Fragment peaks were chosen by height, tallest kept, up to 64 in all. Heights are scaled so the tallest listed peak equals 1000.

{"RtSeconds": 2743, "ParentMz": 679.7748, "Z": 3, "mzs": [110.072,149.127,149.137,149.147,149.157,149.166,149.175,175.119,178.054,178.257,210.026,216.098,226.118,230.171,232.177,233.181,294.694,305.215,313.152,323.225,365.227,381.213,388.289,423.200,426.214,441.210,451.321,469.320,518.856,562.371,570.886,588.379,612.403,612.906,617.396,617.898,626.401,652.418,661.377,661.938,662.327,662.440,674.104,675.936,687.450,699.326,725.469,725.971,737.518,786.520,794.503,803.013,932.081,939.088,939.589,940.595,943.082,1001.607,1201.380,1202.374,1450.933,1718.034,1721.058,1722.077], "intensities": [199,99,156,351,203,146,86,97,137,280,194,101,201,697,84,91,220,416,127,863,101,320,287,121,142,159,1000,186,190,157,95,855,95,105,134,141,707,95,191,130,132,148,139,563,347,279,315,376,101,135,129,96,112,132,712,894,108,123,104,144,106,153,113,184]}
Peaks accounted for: {"y1": 451.321, "y2": 588.379, "y2++": 294.694, "y3": 687.450, "y4": 786.520, "y6": 1001.607, "b1": 737.518, "b3++": 469.320, "b4++": 518.856, "b5++": 562.371, "b6++": 626.401, "b7++": 675.936, "b8++": 725.469, "b6-H2O++": 617.396, "prec-NH3+++": 674.104, "immonium H": 110.072, "tag ion": 305.215, "b6-H2O++ 13C": 617.898, "b8++ 13C": 725.971}
Candidate: (tmtpro)-K(tmtpro)LSVSQVVHK(tmtpro), probability 99%
Modifications: a TMTpro tag on the N-terminus, a TMTpro tag on K1 and a TMTpro tag on K10; Formula: C74[13C]21H164N18[15N]6O23; Calculated mass: 2036.2928 Da; Precursor mass error: +4.8 ppm; Intensity explained: 40%; Cleavages seen: 8 of 9; Source protein: Serine protease inhibitor A3K (Serpina3k, P07759); Residues: 351-360; Species: Mus musculus

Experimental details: The origin of the sample is Mus musculus. Experimental condition: material: heart. Enzyme used for proteolysis: trypsin. The mass spectrometer used was Orbitrap Fusion Lumos, with HCD as the fragmentation method.